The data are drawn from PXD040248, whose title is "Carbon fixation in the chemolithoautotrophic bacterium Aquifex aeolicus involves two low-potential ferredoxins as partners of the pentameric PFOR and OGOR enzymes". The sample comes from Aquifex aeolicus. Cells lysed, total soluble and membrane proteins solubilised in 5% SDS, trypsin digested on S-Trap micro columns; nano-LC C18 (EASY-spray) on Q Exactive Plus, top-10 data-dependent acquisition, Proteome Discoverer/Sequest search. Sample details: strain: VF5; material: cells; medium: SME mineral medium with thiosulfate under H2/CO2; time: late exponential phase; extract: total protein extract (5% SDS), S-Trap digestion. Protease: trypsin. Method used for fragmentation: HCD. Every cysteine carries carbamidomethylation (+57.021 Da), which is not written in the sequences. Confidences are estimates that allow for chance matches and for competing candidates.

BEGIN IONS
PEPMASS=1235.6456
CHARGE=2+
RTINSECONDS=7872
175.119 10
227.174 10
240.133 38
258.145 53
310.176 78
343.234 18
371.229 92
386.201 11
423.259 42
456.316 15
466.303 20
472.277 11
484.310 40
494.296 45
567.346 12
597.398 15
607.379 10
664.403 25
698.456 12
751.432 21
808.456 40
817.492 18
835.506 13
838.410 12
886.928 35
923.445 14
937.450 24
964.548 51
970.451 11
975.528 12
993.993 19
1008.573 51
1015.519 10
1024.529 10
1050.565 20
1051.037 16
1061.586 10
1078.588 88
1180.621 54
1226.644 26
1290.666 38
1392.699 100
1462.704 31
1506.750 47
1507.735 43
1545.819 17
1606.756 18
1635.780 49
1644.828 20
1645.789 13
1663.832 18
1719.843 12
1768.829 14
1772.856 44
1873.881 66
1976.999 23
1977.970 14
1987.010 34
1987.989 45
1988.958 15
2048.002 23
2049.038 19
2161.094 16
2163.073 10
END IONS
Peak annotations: [(227.17, "internal IL"), (240.13, "b3-H2O"), (258.15, "b3"), (310.18, "y2"), (343.23, "a4"), (371.23, "b4"), (423.26, "y3"), (456.32, "a5"), (466.30, "b5-H2O"), (484.31, "b5"), (494.30, "y4"), (597.40, "b6"), (607.38, "y5"), (664.40, "y6"), (698.46, "b7"), (751.43, "y7"), (808.46, "y8"), (817.49, "b8-H2O"), (835.51, "b8"), (886.93, "y17^2+"), (923.45, "b19-H2O^2+"), (937.45, "y18^2+"), (964.55, "b9"), (993.99, "y19^2+"), (1008.57, "y10"), (1015.52, "b21-H2O^2+"), (1024.53, "b21^2+"), (1078.59, "b10"), (1180.62, "y12"), (1226.64, "p-H2O^2+"), (1290.67, "b12"), (1392.70, "y14"), (1462.70, "b14"), (1506.75, "y15"), (1635.78, "y16"), (1644.83, "b16-H2O"), (1645.79, "b16-NH3"), (1719.84, "b17"), (1772.86, "y17"), (1873.88, "y18"), (1977.00, "b20"), (1987.01, "y19"), (2048.00, "b21"), (2161.09, "b22")]
Rank 1: GSILILTHENPDGDSLGSGLALYK - firm, 99%
Calculated mass: 2469.2751 Da
Precursor mass error: +0.6 ppm
Share of listed intensity explained: 82%
Bonds covered: 17 of 23
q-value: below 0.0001
Observed mass: 2469.277 Da